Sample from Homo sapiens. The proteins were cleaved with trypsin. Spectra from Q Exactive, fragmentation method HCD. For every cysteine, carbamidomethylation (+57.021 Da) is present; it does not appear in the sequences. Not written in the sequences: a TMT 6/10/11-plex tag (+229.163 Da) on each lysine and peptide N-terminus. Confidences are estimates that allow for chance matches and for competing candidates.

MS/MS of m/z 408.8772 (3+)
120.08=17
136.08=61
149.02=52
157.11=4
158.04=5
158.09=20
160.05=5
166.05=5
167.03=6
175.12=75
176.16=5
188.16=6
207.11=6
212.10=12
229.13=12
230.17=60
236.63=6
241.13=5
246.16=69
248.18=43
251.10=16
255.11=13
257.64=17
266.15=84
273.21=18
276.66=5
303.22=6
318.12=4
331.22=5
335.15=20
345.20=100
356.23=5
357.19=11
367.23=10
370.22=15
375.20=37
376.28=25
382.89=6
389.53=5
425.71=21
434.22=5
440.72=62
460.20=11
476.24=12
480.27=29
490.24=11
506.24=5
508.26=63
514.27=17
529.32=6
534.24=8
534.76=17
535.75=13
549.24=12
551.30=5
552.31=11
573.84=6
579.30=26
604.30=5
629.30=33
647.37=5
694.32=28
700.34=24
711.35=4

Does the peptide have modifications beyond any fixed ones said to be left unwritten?
No, none to report.

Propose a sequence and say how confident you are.
DYADREAR 0.99

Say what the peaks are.
immonium Y at 136.08, y1-H2O at 157.11, y1-NH3 at 158.09, y1 at 175.12, y2-NH3 at 229.13, cleaved tag at 230.17, y2 at 246.16, y4-NH3^2+ at 257.64, y4^2+ at 266.15, b1 at 345.20, y3-H2O at 357.19, y3 at 375.20, b5^2+ at 425.71, y7^2+ at 440.72, a2 at 480.27, b6^2+ at 490.24, YADR internal at 506.24, b2 at 508.26, y4-NH3 at 514.27, a3 at 551.30, b3 at 579.30, y5-NH3 at 629.30, b4 at 694.32, y6-NH3 at 700.34